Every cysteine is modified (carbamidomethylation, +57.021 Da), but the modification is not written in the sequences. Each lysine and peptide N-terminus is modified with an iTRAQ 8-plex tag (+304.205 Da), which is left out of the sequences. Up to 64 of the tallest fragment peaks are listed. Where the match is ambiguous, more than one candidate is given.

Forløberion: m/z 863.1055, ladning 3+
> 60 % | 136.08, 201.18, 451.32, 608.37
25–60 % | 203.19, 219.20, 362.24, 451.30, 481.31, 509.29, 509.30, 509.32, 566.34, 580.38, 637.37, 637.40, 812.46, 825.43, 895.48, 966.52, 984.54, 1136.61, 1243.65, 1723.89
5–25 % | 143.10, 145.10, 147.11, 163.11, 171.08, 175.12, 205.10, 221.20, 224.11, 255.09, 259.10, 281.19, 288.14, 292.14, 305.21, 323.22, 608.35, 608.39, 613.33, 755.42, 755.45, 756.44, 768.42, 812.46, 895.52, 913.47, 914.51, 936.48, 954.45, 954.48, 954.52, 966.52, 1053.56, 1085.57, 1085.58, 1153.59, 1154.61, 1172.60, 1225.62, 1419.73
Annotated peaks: y1+ +K 451.32 | y2+ +D 566.34 | y4+ +MA 768.42 | y5+ +G 825.43 | y6+ +E 954.48 | y7+ +V 1053.56 | b1+ +G 362.24 | b2+ +F 509.30 | b3+ +V 608.37 | b4+ +F 755.45 | b5+ +G 812.46 | b7+ +TA 984.54 | b8+ +T 1085.58 | b10+ +SA 1243.65 | y6-H2O+ 936.48 | b7-H2O+ 966.52 | b9-H2O+ 1154.61 | a2+ 481.31 | a3+ 580.38 | imm Y 136.08
Interpretation: GFVFGTATSAYQVEGMADK
Confidence: 99%
Other contenders: none in contention
Modified residues: only the fixed ones
Calculated monoisotopic mass: 2586.3249 Da
Precursor error: -11.7 ppm
Cleavages seen: 14 of 18
Protein: Beta-glucosidase (Ahy_B05g075276, A0A444Z0X0)
Protein positions: 52-70
Protein's organism: Arachis hypogaea
Order taken from the database: T6-A7, S9-A10, Y11-Q12, M16-A17

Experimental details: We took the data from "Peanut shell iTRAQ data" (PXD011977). Organism(s): Arachis hypogaea. Sample conditions: run type: fraction series; material: shell; extract: high-pH reversed-phase peptide fraction; itraq channels: mixed treatment conditions. Digestion enzyme: trypsin. The experiment used TripleTOF 5600 as its mass spectrometer.